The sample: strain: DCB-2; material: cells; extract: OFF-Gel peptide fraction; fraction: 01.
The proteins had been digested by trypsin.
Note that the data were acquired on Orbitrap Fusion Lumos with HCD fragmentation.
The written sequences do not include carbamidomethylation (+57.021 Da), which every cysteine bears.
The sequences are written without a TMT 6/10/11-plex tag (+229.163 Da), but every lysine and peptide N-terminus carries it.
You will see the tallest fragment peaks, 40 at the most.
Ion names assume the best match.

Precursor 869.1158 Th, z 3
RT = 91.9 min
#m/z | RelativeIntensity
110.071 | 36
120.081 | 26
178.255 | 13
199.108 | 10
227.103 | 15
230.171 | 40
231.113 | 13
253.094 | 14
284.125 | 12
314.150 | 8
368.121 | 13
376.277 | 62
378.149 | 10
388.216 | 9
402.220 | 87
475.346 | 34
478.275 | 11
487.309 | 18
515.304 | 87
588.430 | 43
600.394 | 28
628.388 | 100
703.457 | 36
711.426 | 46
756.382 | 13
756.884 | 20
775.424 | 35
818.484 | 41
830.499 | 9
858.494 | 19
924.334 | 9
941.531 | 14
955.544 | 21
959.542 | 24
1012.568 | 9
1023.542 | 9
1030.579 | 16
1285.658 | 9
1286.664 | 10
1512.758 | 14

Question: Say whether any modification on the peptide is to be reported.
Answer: The answer is yes: oxidation on M5.

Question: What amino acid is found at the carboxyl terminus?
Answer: K (lysine).

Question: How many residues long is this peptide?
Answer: 20 residues.

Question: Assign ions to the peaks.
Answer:
| m/z | ion |
|---|---|
| 376.277 | y1 |
| 475.346 | y2 |
| 588.430 | y3 |
| 703.457 | y4 |
| 818.484 | y5 |
| 955.544 | y6 |
| 478.275 | y6^2+ |
| 1285.658 | y10 |
| 756.382 | y12^2+ |
| 402.220 | b2 |
| 515.304 | b3 |
| 628.388 | b4 |
| 775.424 | b5 |
| 1023.542 | b7 |
| 711.426 | b5-CH4SO |
| 858.494 | b6-CH4SO |
| 959.542 | b7-CH4SO |
| 1030.579 | b8-CH4SO |
| 487.309 | a3 |
| 600.394 | a4 |
| 199.108 | internal PE-CO |
| 227.103 | internal PE |
| 253.094 | internal HD |
| 284.125 | internal PEG |
| 368.121 | internal HDD |
| 110.071 | H immonium |
| 120.081 | F immonium |
| 230.171 | whole tag |
| 756.884 | y12^2+ isotope |
| 1286.664 | y10 isotope |

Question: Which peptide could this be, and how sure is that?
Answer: GDIIM[Oxidation]FTAPEGSGEHDDLVK [0.99]

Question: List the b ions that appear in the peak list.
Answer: b2, b3, b4, b5 and b7.

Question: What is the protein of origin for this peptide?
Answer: Signal peptidase I (Dhaf_3289, B8G2F7), residues 65 to 84.

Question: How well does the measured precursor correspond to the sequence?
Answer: We calculate m/z 869.1122, so the error is +4.2 ppm.